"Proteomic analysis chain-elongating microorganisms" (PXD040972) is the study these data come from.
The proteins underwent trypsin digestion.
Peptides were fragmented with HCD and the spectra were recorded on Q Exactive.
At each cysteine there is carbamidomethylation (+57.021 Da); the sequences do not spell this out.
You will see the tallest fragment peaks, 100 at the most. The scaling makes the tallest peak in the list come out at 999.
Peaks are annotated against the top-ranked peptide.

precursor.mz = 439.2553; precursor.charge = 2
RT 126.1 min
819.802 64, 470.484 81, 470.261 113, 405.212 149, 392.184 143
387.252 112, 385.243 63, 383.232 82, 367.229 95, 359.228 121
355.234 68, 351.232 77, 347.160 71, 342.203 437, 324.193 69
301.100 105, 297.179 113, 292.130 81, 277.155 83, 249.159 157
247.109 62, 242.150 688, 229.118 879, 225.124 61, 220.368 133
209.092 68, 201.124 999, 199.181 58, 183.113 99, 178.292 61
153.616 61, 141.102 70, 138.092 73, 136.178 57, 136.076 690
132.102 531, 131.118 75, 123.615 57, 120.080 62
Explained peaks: 132.102 y1 | 229.118 b2 | 342.203 b3 | 470.261 b4 | 324.193 b3-H2O | 201.124 a2 | 242.150 internal LQ | 249.159 internal YL-CO | 277.155 internal YL | 292.130 internal QY | 355.234 internal LLQ | 405.212 internal LQY | 136.076 Imm-Y
Best candidate: DLLQYLL [70%]
Measured neutral mass: 876.496 Da